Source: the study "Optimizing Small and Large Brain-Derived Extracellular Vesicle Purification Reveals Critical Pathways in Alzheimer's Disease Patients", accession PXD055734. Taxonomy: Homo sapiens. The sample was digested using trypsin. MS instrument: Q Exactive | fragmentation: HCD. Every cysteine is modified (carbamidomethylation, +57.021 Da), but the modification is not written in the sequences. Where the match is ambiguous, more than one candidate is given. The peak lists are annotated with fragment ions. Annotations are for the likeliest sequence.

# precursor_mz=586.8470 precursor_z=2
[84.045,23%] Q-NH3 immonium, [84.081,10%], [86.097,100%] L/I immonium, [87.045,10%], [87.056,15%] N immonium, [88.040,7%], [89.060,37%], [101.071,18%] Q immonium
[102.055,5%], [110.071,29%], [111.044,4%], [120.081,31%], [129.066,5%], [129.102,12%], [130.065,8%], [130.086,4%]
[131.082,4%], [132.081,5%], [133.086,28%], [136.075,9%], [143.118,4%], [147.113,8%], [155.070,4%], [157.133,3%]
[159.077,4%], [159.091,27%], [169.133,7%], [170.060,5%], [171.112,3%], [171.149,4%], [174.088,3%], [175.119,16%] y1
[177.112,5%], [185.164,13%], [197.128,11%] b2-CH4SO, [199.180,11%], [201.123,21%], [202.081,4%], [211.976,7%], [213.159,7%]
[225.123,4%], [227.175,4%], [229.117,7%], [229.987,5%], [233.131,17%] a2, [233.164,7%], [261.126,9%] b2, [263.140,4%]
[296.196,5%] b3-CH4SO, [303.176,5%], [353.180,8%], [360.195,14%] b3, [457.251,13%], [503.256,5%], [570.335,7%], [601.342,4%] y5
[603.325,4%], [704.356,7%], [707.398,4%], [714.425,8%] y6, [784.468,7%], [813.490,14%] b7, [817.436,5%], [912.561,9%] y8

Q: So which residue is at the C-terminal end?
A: Arginine, i.e. R.

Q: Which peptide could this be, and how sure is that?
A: M[+15.9949]LVVLLQANR 99%

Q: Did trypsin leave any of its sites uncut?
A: There are none.